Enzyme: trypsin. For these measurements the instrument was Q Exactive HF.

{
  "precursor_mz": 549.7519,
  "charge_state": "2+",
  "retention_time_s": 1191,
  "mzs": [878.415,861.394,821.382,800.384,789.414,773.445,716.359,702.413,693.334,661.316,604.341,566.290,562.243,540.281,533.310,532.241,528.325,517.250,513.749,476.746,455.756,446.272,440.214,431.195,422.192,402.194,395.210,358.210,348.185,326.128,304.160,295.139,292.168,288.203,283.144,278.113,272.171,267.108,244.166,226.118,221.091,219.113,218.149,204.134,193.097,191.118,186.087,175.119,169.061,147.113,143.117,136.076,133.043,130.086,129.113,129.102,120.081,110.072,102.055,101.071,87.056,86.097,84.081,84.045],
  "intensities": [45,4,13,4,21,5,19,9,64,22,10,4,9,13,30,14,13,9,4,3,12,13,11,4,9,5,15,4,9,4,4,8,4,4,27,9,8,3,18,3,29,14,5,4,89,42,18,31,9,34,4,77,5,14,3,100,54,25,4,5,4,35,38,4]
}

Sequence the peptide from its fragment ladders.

The precursor at m/z 549.7519, charge 2+, has a neutral mass of 1097.489 Da.

y ions: C-terminus first, starting mass water plus a proton (19.018):
y1 175.119: +156.101 = R
y2 288.203: +113.084 = L/I
y4 446.272: +158.069 = a gap, perhaps A + S, or G + T
y5 533.310: +87.038 = S
y6 693.334: +160.024 = C(+57.02)
y8 878.415: +185.081 = a gap, perhaps A + N, or G + Q
Gap between the last y ion and the whole peptide (MH+): 220.08 = a gap, perhaps G + Y

With a proton (1.007) as the starting point, the b ladder from the N-terminus reads:
b2 221.091: +220.084 = a gap, perhaps G + Y
b3 278.113: +57.022 = G

The complement of y 693.334 lies 128.06 from b 278.113: Q

Sequence with mass gaps: <gap 220.084>GQC[+57.0215]S<gap 158.069>LR. L is written for L/I.

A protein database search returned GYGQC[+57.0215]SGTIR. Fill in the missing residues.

220.084 = GY (calculated 220.085)
158.069 = GT (calculated 158.069)
Peptide mass: 1097.492 Da (calculated).

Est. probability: 99%
Marked peaks:
ion	m/z
y(1)	175.119
y(2)	288.203
y(4)	446.272
y(5)	533.310
y(6)	693.334
y(8)	878.415
b(2)	221.091
b(3)	278.113
y(7)-18(2+)	402.194
y(8)-17	861.394
y(8)-17(2+)	431.195
a(2)	193.097
immonium Q-17	84.045
immonium L/I	86.097
immonium Q	101.071
immonium R	129.113
immonium C(cam)	133.043
immonium Y	136.076